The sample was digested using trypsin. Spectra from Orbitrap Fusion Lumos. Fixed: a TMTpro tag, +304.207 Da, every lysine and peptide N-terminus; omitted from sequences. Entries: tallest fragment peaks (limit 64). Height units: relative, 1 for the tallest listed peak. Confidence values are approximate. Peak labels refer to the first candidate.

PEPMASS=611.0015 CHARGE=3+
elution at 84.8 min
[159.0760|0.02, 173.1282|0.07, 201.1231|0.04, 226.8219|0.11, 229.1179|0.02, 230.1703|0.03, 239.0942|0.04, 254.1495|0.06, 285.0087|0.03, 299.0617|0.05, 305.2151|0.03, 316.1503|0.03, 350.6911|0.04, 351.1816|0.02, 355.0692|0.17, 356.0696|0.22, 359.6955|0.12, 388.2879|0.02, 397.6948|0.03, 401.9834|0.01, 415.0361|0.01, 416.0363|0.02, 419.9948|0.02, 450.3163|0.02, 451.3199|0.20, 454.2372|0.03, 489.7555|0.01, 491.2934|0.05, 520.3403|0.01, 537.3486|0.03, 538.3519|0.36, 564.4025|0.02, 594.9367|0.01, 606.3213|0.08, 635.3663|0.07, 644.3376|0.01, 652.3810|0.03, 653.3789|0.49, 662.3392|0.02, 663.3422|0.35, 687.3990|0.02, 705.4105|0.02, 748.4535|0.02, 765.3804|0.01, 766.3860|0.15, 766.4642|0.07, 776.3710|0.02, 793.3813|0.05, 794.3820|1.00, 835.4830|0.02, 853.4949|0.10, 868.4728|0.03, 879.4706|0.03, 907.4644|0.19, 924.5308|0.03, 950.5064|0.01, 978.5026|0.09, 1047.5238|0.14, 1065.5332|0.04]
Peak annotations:
y1	451.3199
y2	538.3519
y3	653.3789
y4	766.4642
y5	853.4949
y6	924.5308
b1	491.2934
b2	606.3213
b3	663.3422
b4	794.3820
b5	907.4644
b6	978.5026
b7	1065.5332
y2-H2O	520.3403
y3-H2O	635.3663
y4-H2O	748.4535
y5-H2O	835.4830
y10-NH3^2+	662.3392
b4-H2O	776.3710
b7-H2O	1047.5238
a4	766.3860
a5	879.4706
a6	950.5064
int(AS)	159.0760
int(SL-CO)	173.1282
int(SL)	201.1231
int(LD)	229.1179
int(SLD)	316.1503
tag ion	305.2151
Interpretation: WDGMLASLDSK
ID confidence: firm, 99%
Lower-ranked matches: none
Molecular formula: C69[13C]14H133N15[15N]4O24S; Calculated monoisotopic mass: 1829.9843 Da; Mass error: -0.9 ppm; Matched intensity: 74%; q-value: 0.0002; Stretches of unproven order: none